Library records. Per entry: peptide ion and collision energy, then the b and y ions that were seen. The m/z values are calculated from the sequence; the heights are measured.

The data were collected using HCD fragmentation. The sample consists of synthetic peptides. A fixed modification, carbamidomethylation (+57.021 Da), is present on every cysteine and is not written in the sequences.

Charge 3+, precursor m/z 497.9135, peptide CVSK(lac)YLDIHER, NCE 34
175.119 45 y1
221.114 29 y3^2
277.656 17 y4^2
304.162 26 y2
335.169 7 y5^2
391.711 8 y6^2
441.220 58 y3
473.243 11 y7^2
547.254 2 b4
554.305 65 y4
573.301 8 y8^2
616.817 7 y9^2
669.331 83 y5
782.416 68 y6
945.479 100 y7
1145.595 3 y8

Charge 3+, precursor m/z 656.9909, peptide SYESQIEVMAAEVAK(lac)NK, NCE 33
147.113 15 y1
251.103 33 b2
261.156 47 y2
380.145 29 b3
461.272 67 y3
467.177 8 b4
532.309 100 y4
595.236 14 b5
631.377 66 y5
708.320 25 b6
760.420 54 y6
831.457 70 y7
837.362 22 b7
902.494 64 y8
936.431 36 b8
1033.535 39 y9
1132.603 14 y10
1261.646 11 y11

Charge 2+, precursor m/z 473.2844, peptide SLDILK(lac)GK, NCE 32
147.113 16 y1
201.123 66 b2
204.134 17 y2
259.171 1 y4^2
315.713 1 y5^2
316.150 36 b3
400.232 1 b7^2
404.250 40 y3
429.234 7 b4
429.768 1 y7^2
517.334 42 y4
542.318 7 b5
630.419 18 y5
745.445 100 y6
858.529 5 y7